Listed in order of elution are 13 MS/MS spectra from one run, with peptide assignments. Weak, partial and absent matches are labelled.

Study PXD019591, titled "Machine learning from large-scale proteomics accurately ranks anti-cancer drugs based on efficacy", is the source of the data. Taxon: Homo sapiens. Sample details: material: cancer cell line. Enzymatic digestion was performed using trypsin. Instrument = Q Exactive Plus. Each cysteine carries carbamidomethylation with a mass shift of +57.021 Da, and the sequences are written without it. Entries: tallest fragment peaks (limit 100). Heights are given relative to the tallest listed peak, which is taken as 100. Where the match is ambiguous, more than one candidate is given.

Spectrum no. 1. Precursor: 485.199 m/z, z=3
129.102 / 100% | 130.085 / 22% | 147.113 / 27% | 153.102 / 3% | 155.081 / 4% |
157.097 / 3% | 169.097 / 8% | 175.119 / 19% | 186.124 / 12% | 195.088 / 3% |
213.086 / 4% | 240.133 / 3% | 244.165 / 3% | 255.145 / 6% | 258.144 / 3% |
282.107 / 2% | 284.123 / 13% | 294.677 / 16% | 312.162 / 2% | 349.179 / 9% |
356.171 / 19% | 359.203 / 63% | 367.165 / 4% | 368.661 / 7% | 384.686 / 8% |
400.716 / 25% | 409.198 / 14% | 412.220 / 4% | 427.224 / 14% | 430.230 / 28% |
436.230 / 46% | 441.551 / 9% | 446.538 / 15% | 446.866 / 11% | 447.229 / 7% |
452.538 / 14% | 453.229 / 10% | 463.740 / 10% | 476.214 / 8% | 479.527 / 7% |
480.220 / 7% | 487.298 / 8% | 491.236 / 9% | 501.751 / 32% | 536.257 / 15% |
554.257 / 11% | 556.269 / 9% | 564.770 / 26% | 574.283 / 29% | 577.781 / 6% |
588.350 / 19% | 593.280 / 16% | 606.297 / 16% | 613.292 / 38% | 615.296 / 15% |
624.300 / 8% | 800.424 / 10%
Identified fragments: 129.102 y1-18, 130.085 y1-17, 147.113 y1, 169.097 b2-17, 186.124 b2, 255.145 b3-98, 258.144 y2-18, 284.123 PGE internal, 356.171 y7^2+, 384.686 y8^2+, 412.220 y4-18, 430.230 y4, 452.538 precursor-98^3+, 479.527 precursor-17^3+, 556.269 y6-18, 574.283 y6
Likeliest peptide: KGS(ph)MSN(deam)GHGSPGEK (75%); else KGSMS(ph)NGHGSPGEK with an M+1 precursor (10%); else anything else (15%)

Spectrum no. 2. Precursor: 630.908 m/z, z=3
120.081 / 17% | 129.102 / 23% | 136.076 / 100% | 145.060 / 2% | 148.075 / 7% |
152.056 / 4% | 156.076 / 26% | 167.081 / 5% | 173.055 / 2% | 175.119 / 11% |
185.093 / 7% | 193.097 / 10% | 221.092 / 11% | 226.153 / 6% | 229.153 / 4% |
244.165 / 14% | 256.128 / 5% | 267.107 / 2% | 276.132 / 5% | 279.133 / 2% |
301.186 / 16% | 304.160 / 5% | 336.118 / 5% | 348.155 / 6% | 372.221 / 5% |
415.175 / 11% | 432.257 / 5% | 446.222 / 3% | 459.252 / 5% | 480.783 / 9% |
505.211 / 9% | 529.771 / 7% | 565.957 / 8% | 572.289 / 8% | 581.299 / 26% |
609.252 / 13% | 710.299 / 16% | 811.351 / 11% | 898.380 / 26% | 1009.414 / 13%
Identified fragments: 120.081 F immonium, 136.076 Y immonium, 145.060 GD-28 internal, 156.076 y1, 173.055 GD internal, 193.097 a2, 221.092 b2, 276.132 FQ internal, 336.118 b3, 415.175 y3, 505.211 y9-17^2+, 609.252 y5, 710.299 y6, 811.351 y7, 898.380 y8, 1009.414 y9-17
Likeliest peptide: YGDGGS(ph)TFQSTTGHCVH (80%); else YGDGGST(ph)FQSTTGHCVH (15%)
Positional isomers that this scan does not fully resolve.

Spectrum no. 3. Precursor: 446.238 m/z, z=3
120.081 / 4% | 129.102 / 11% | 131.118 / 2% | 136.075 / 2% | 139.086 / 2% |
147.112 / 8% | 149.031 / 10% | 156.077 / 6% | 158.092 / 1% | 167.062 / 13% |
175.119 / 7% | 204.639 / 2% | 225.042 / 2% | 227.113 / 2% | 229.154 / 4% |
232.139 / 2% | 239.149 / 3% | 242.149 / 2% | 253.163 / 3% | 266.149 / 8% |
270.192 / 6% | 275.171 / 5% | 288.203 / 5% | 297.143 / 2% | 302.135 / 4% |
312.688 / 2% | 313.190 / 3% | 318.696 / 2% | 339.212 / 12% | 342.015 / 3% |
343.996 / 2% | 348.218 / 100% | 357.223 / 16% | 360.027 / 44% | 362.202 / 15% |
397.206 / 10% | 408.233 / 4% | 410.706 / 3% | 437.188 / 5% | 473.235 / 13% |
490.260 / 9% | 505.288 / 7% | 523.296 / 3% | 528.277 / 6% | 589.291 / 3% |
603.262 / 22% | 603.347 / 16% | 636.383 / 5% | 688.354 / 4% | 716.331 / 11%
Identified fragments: 129.102 y1-18, 147.112 y1, 253.163 b2-17, 270.192 b2, 275.171 y3, 302.135 b5-18^2+, 318.696 b6-98^2+, 339.212 b3-98, 362.202 y4, 437.188 b3, 473.235 y5-17, 490.260 y5, 523.296 b5-98, 603.262 b5-18, 603.347 y6, 636.383 b6-98
Likeliest peptide: IRS(ph)PSLLQSGAK (90%); else IRSPS(ph)LLQSGAK (5%)
Positional isomers that this scan does not fully resolve.

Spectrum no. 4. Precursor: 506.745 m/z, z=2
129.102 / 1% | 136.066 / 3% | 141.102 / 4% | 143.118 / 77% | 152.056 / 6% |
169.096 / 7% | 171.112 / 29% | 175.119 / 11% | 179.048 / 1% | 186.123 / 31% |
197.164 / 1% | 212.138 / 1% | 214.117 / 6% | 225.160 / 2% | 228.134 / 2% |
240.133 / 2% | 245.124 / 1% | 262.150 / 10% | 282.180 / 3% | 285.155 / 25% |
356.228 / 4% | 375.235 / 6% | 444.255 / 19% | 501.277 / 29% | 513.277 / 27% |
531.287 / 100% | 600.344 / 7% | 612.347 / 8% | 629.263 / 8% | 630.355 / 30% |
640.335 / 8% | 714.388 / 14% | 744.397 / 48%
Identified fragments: 143.118 a2, 171.112 b2, 175.119 y1, 186.123 NV-28 internal, 214.117 NV internal, 228.134 LN internal, 245.124 y2-17, 262.150 y2, 285.155 b3, 375.235 y3, 444.255 y4-98, 531.287 y5-98, 629.263 y5, 630.355 y6-98, 744.397 y7-98
Likeliest peptide: GLNVSS(ph)ISR (90%); else GLNVS(ph)SISR (10%)
Positional isomers that this scan does not fully resolve.

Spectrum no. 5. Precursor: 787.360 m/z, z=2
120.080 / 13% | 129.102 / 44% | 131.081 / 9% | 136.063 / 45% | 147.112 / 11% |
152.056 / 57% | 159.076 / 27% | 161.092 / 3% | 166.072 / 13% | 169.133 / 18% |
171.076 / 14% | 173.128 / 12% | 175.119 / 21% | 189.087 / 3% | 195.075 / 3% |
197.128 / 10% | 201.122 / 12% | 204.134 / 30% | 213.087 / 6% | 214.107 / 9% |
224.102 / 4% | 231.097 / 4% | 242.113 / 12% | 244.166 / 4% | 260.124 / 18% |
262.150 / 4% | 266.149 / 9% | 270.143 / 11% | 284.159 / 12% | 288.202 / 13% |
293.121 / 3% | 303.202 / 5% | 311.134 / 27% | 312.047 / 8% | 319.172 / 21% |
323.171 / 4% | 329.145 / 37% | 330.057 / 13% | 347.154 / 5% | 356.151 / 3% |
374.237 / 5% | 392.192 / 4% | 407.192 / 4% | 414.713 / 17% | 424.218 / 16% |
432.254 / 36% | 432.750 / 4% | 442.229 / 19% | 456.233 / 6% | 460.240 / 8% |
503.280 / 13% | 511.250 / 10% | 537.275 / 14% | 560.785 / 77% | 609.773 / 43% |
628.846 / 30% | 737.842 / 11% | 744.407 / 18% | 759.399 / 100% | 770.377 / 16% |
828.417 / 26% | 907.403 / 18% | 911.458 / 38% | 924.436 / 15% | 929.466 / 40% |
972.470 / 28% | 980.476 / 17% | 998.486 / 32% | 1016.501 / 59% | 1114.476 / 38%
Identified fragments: 131.081 a2, 159.076 b2, 175.119 y1, 242.113 b3-18, 260.124 b3, 262.150 y2, 319.172 y3, 329.145 b4-18, 347.154 b4, 414.713 y8-98^2+, 432.254 y4, 442.229 b5-18, 460.240 b5, 759.399 y7, 828.417 y8-98, 929.466 y9-98, 1016.501 y10-98, 1114.476 y10
Likeliest peptide: SATSLSTS(ph)PTELGSR (99%)

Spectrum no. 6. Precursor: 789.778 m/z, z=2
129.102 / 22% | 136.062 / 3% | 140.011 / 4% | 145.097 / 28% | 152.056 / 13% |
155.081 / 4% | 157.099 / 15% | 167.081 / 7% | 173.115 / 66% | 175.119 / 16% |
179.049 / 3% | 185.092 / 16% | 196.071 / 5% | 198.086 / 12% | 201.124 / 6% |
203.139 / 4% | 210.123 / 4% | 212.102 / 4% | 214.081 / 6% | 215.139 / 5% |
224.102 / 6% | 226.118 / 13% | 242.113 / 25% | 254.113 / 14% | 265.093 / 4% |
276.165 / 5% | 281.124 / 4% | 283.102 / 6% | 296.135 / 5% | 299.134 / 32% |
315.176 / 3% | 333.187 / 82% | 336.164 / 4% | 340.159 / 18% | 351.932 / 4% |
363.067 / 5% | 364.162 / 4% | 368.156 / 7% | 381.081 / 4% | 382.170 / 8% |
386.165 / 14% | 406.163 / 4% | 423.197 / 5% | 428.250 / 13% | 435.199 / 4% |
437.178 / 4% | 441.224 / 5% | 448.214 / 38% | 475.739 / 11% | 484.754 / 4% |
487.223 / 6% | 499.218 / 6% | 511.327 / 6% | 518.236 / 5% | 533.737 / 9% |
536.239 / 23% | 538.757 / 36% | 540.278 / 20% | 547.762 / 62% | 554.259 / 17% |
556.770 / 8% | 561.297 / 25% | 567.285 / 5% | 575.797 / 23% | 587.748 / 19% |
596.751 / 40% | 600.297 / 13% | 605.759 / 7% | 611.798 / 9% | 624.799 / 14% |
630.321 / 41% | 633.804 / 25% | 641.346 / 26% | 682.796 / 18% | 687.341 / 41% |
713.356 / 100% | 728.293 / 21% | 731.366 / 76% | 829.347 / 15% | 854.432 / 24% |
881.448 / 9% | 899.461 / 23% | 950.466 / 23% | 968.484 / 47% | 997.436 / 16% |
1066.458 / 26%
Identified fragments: 155.081 b2-98, 175.119 y1, 242.113 b3-98, 276.165 y2, 299.134 b4-98, 315.176 y3-18, 333.187 y3, 386.165 b5-98, 448.214 y4, 499.218 y9-98^2+, 561.297 y5, 630.321 y6-98, 728.293 y6, 731.366 y7-98, 829.347 y7, 997.436 y9-98
Likeliest peptide: T(ph)ASGSS(ph)VTS(ph)LDGTR (50%); else TAS(ph)GSS(ph)VTS(ph)LDGTR (40%); else TASGS(ph)S(ph)VTS(ph)LDGTR (5%)
Positional isomers that this scan does not fully resolve.

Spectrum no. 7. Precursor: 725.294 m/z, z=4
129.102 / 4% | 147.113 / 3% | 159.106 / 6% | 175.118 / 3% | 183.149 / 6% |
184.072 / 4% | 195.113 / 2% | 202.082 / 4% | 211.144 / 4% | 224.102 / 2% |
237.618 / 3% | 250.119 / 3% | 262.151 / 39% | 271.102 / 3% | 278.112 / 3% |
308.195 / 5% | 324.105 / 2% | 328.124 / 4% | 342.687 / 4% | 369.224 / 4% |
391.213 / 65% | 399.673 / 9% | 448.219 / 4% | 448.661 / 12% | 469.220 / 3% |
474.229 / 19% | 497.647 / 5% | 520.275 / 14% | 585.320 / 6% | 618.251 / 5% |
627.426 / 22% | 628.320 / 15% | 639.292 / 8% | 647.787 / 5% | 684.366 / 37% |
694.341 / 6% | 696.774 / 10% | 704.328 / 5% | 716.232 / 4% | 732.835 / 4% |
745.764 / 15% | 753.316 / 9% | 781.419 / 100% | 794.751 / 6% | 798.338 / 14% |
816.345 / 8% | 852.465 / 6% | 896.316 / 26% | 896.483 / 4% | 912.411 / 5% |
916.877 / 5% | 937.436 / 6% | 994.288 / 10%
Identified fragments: 175.118 y1, 183.149 PI-28 internal, 184.072 SN-18 internal, 195.113 PP internal, 202.082 SN internal, 211.144 PI internal, 237.618 y4^2+, 262.151 y2, 308.195 PPI internal, 324.105 b2, 342.687 y6^2+, 391.213 y7^2+, 474.229 y4, 497.647 b7-98^2+, 520.275 PPIPD internal, 684.366 y6, 716.232 b5-98, 745.764 b13-98^2+, 781.419 y7, 794.751 b13^2+, 994.288 b7-98
Likeliest peptide: S(ph)RS(ph)RS(ph)PT(ph)PPSSAGLGSNSAPPIPDSR (70%); else S(ph)RS(ph)RS(ph)PTPPSS(ph)AGLGSNSAPPIPDSR (5%); else anything else (25%)
Positional isomers that this scan does not fully resolve.

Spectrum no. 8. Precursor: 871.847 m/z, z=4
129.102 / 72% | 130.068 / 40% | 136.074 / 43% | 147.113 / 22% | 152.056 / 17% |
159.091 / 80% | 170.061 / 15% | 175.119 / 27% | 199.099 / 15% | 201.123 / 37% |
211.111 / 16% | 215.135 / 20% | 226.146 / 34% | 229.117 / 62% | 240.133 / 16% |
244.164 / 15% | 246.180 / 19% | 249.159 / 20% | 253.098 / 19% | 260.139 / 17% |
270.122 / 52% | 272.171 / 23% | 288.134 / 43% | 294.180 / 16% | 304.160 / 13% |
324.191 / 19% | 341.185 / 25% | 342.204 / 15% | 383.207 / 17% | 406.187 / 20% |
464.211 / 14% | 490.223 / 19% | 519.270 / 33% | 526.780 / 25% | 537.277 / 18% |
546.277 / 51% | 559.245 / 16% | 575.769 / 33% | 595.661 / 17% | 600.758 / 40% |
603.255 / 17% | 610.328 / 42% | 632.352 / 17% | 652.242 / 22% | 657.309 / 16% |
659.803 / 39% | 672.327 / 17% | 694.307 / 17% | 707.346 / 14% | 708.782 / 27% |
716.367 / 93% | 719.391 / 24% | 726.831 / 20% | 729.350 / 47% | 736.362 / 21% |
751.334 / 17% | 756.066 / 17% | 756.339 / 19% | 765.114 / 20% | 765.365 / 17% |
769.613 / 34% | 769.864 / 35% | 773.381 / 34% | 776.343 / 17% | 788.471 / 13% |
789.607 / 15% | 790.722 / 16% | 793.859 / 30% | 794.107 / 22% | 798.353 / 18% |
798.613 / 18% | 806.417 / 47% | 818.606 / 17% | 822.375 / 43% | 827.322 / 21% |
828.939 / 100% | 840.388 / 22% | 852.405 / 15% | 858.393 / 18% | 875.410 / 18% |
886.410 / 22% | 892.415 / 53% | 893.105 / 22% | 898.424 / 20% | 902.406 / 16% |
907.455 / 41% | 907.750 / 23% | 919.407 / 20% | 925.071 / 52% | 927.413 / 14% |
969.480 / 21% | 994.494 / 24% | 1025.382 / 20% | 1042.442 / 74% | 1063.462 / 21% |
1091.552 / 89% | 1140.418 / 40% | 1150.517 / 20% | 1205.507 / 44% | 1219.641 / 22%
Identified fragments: 159.091 W immonium, 175.119 y1, 260.139 y4^2+, 270.122 b2-18, 288.134 b2, 383.207 b3-18, 406.187 y3, 519.270 y4, 537.277 y10-18^2+, 546.277 y10^2+, 595.661 y16^3+, 610.328 y11^2+, 632.352 y5, 716.367 y13^2+, 719.391 y6, 798.613 b18^3+, 806.417 y7, 828.939 y15^2+, 907.455 y8, 994.494 y9, 1091.552 y10, 1219.641 y11
Likeliest peptide: WTIS(ph)S(ph)S(ph)DES(ph)EEEKPKPDKPSTSSLLCAR (65%); else WT(ph)ISS(ph)S(ph)DES(ph)EEEKPKPDKPSTSSLLCAR (5%); else anything else (30%)
Positional isomers that this scan does not fully resolve.

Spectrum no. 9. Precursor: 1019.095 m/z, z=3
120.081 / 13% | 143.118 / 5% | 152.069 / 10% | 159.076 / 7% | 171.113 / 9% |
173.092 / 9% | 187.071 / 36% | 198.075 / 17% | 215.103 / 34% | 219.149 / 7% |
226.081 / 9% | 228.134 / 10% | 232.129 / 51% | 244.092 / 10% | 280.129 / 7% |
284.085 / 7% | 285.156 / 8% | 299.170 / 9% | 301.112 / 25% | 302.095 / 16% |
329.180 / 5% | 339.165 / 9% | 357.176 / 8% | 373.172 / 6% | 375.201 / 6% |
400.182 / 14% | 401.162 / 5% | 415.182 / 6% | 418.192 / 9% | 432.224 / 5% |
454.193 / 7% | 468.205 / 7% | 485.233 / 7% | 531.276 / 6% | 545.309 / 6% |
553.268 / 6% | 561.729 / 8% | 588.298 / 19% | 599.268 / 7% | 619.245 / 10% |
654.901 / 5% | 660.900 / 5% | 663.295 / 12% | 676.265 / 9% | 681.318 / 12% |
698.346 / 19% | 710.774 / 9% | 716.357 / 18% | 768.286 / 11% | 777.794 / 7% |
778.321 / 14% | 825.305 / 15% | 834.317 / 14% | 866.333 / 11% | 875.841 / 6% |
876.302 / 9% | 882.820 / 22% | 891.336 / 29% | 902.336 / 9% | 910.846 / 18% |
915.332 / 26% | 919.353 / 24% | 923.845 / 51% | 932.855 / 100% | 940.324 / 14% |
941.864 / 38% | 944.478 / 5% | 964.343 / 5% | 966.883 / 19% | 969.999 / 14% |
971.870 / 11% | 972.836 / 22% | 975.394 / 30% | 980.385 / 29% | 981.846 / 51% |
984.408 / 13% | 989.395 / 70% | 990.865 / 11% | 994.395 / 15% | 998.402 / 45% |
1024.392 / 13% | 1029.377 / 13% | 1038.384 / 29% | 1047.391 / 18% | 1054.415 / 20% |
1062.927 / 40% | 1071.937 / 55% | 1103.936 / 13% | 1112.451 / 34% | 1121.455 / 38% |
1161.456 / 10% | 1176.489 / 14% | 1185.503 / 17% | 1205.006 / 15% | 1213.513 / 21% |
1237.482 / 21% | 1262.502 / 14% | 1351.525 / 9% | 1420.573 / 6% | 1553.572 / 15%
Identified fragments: 120.081 F immonium, 143.118 GL-28 internal, 159.076 GE-28 internal, 171.113 GL internal, 187.071 GE internal, 215.103 y2-17, 226.081 b2-18, 228.134 VQ internal, 232.129 y2, 244.092 b2, 284.085 b3-17, 285.156 VQG internal, 299.170 QGL internal, 301.112 b3, 329.180 NTI internal, 357.176 GLGE internal, 375.201 FVQ internal, 400.182 y4-18, 401.162 y4-17, 418.192 y4, 432.224 FVQG internal, 531.276 y5, 561.729 b10-98^2+, 588.298 y6, 619.245 b11-98^2+, 663.295 b6-98, 676.265 b12-98^2+, 698.346 y7-18, 716.357 y7, 778.321 b7-98, 834.317 b15-98^2+, 876.302 b7, 891.336 b16-98^2+, 940.324 b16^2+, 941.864 b17-98^2+, 944.478 y9-18, 981.846 b17-18^2+, 994.395 b9-98, 998.402 b18-98^2+, 1038.384 b18-18^2+, 1047.391 b18^2+, 1071.937 b19-98^2+, 1161.456 b20-18^2+, 1185.503 b21-98^2+, 1237.482 b11-98, 1351.525 b12-98, 1553.572 b14-98
Likeliest peptide: DQGS(ph)RHDSEQDNSDNNTIFVQGLGENV (98%)

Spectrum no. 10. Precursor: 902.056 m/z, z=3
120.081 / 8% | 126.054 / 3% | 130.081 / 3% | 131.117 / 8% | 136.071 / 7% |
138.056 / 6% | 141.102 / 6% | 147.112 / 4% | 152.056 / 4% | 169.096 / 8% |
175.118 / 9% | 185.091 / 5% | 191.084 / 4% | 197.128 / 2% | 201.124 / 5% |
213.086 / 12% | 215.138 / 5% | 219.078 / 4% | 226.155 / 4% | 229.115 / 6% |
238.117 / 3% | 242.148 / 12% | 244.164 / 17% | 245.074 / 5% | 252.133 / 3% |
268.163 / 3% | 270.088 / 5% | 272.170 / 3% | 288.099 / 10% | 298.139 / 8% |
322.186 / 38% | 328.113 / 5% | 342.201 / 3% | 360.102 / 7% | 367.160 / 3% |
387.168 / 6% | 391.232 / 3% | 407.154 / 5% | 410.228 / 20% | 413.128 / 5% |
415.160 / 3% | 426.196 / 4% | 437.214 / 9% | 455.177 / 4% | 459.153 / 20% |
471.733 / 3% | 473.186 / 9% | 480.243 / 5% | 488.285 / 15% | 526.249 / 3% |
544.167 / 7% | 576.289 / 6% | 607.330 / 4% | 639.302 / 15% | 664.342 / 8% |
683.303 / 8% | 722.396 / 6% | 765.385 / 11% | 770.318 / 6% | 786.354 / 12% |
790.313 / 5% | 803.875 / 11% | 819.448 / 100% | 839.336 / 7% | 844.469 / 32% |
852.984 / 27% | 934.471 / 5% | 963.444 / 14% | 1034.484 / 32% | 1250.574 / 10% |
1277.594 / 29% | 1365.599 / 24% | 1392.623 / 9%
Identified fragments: 120.081 F immonium, 147.112 y1, 191.084 a2, 219.078 b2, 226.155 y2-18, 244.164 y2, 288.099 b3-98, 328.113 DPD internal, 342.201 VEL internal, 360.102 DDE internal, 387.168 b4-98, 391.232 y3, 410.228 y7^2+, 459.153 DPDM internal, 473.186 ELDD internal, 488.285 y4, 576.289 PPHPF internal, 639.302 y11^2+, 722.396 y6, 819.448 y7, 934.471 y8, 1277.594 y11, 1392.623 y12
Likeliest peptide: MSS(ph)VELDDELLDPDMDPPHPFPK (90%); else MS(ph)SVELDDELLDPDMDPPHPFPK (10%)
Positional isomers that this scan does not fully resolve.

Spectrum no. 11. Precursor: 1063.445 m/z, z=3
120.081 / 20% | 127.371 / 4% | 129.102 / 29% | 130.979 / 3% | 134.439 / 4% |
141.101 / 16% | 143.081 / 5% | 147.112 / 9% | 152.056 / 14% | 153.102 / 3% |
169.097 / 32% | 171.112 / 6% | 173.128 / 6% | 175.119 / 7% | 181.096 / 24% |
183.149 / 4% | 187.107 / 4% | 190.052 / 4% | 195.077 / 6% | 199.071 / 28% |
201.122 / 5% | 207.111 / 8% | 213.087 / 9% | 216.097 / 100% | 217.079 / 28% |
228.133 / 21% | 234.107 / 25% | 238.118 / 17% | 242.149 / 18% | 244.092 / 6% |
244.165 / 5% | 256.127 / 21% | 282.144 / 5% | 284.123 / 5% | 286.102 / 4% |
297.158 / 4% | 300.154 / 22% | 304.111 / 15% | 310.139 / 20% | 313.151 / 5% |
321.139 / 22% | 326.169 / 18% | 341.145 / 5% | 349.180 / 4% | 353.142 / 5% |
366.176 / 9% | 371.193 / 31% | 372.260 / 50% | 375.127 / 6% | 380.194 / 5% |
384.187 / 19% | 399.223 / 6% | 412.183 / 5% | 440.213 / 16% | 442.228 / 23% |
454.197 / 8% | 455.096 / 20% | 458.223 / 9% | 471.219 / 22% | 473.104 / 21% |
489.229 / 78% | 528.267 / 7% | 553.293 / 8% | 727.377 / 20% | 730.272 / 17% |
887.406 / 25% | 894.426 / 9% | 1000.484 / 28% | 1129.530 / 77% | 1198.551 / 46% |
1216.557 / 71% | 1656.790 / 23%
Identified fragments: 120.081 F immonium, 141.101 PA-28 internal, 169.097 PA internal, 173.128 LS-28 internal, 201.122 LS internal, 207.111 a2, 213.087 DP internal, 216.097 y2-18, 217.079 y2-17, 234.107 y2, 238.118 PAS-18 internal, 244.092 AGD internal, 256.127 PAS internal, 284.123 DPA internal, 304.111 y3-17, 321.139 y3, 341.145 AGDP internal, 380.194 ELH internal, 384.187 PASQ internal, 458.223 ELSQ internal, 471.219 y5-18, 489.229 y5, 528.267 PTELS internal, 727.377 b6, 887.406 b7, 1000.484 b8, 1129.530 b9, 1198.551 b10-18, 1216.557 b10, 1656.790 b14
Likeliest peptide: SFLELHCLESPTELSQSSDS(ph)EAGDPASQS (30%); else SFLELHCLESPTELSQSS(ph)DSEAGDPASQS (25%); else SFLELHCLESPTELSQS(ph)SDSEAGDPASQS (25%); else SFLELHCLESPTELS(ph)QSSDSEAGDPASQS (10%)
Positional isomers that this scan does not fully resolve.

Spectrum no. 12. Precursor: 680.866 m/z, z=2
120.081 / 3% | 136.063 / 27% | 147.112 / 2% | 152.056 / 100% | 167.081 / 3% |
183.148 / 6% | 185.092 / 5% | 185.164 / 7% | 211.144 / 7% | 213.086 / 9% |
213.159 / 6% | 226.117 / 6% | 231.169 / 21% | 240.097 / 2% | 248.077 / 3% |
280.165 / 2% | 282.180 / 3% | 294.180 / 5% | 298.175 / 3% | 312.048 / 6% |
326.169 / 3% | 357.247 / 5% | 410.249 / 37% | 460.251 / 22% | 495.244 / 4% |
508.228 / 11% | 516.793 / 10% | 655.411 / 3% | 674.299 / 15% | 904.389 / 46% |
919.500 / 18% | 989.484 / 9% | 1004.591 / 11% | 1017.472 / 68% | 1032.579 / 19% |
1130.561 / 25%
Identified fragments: 167.081 PS-18 internal, 185.092 PS internal, 213.086 PD internal, 213.159 y2-18, 231.169 y2, 326.169 PDI internal, 410.249 b4-98, 460.251 b9-98^2+, 508.228 b4, 516.793 b10-98^2+, 674.299 b6-18, 904.389 b8, 919.500 b9-98, 989.484 a9, 1017.472 b9, 1032.579 b10-98, 1130.561 b10
Likeliest peptide: GRLT(ph)PSPDIIVL (90%)

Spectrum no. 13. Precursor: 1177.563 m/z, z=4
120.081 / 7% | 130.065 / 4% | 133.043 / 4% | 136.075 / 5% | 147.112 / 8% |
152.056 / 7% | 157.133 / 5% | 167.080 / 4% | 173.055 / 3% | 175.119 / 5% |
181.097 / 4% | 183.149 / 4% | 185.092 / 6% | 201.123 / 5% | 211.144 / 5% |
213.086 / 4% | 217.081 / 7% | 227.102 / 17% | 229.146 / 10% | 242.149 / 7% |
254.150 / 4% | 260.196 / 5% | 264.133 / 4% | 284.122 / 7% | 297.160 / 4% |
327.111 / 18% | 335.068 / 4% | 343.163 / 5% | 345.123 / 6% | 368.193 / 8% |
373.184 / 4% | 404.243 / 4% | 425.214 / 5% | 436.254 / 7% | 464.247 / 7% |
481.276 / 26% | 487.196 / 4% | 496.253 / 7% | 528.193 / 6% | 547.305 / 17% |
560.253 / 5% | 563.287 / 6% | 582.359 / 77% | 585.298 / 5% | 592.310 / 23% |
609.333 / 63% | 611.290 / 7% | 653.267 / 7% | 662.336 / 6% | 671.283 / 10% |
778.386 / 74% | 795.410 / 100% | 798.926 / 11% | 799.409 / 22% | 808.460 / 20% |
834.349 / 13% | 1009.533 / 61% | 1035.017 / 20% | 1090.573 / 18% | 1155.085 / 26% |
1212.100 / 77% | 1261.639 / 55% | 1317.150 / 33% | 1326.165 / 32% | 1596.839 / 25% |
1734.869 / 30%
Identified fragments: 120.081 F immonium, 133.043 C(cam) immonium, 136.075 Y immonium, 147.112 y1, 157.133 a2, 167.080 PS-18 internal, 183.149 PL-28 internal, 185.092 PS internal, 201.123 y2-17, 211.144 PL internal, 217.081 SE internal, 242.149 LQ internal, 254.150 b3-98, 327.111 PSC-18 internal, 343.163 QVD internal, 345.123 PSC internal, 368.193 b4-98, 373.184 PFQ internal, 481.276 b5-98, 487.196 CPTQ internal, 547.305 y5, 609.333 b6-98, 662.336 y6, 671.283 PSCPTQ internal, 795.410 b7-98, 798.926 y14^2+, 799.409 y7, 1009.533 y9, 1155.085 y20^2+, 1317.150 y23-18^2+, 1326.165 y23^2+, 1596.839 y14
Likeliest peptide: LAS(ph)NLQWPSCPTQYSELQVDIQNLEDSPFQKPLHDSEIAK with an M+1 precursor (85%); else anything else (15%)